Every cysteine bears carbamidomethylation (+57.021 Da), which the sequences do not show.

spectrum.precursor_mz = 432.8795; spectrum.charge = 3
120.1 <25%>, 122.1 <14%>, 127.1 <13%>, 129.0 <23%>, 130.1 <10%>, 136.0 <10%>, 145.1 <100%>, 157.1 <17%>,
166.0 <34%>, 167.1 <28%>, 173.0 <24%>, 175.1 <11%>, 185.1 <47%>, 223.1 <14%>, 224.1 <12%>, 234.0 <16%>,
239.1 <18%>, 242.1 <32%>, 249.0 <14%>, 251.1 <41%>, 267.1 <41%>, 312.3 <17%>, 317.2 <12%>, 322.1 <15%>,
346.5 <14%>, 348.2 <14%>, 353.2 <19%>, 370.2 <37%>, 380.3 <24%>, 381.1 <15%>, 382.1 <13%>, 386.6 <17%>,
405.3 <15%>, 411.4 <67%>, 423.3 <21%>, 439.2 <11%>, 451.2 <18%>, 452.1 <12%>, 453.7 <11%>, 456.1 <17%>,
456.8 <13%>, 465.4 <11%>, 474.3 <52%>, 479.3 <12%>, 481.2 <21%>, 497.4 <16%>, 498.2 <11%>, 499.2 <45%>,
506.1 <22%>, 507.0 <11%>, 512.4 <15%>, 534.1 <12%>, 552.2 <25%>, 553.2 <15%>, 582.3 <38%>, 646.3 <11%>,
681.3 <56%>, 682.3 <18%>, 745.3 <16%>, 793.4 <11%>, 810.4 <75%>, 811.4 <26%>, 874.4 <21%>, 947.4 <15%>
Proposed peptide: TAIHEVM[Oxidation]EQGR[Label:13C(6)15N(4)]
Estimated probability: 99%
Not ruled out: none found
PTMs: oxidation on M7 and a heavy SILAC label on R11 | Molecular formula: C46[13C]6H87N13[15N]4O19S | Monoisotopic mass: 1295.6168 Da | Explained intensity: 31% | Cleavages seen: 9 of 10 | Protein: DNA replication licensing factor MCM3 (MCM3, P25205) | Residues whose order the peaks leave open: T1-A2
Fragment assignments: a2 = 145.1; b2 = 173.0; y1 = 185.1; y2 = 242.1; b6-H2O(2+) = 317.2; y3-NH3 = 353.2; y3 = 370.2; b4 = 423.3; y4-H2O = 481.2; y4 = 499.2; y8(2+) = 506.1; b5 = 552.2; y5 = 646.3; y6 = 745.3; y7 = 874.4

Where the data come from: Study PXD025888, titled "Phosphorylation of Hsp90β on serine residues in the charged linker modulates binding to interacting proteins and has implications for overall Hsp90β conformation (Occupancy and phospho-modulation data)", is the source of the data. In terms of species, the sample is from Homo sapiens. The data come from Orbitrap Fusion. Fragments were measured at unit resolution, so match them within 0.5 m/z.